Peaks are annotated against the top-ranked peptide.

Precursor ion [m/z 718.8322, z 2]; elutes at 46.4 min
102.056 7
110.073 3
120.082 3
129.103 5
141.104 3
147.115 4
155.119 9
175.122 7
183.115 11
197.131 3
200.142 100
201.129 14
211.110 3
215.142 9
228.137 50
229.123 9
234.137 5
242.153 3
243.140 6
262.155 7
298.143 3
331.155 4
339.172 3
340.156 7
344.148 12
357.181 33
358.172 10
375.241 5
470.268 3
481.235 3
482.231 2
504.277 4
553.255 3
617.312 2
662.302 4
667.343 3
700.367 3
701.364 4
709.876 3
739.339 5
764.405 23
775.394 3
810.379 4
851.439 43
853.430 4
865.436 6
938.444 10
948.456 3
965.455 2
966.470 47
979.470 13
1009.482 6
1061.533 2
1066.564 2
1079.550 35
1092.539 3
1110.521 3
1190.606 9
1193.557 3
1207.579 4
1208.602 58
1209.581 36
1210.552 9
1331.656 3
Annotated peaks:
120.082 imm F
175.122 y1
482.231 y3
553.255 y4
739.339 y5
810.379 y6
938.444 y8
1009.482 y9
1110.521 y10
1207.579 y11
Assignment: GGDPTAGAAWAC(cam)FR [leaning]
Precursor neutral mass: 1435.650 Da

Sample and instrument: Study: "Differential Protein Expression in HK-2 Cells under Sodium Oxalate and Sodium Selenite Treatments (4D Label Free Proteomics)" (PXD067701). Sample organism: Homo sapiens. Conditions of this sample: strain: HK-2; material: cells; treatment: sodium oxalate. Proteolysis: trypsin. The peptide ions were fragmented by HCD; the mass spectrometer was Q Exactive.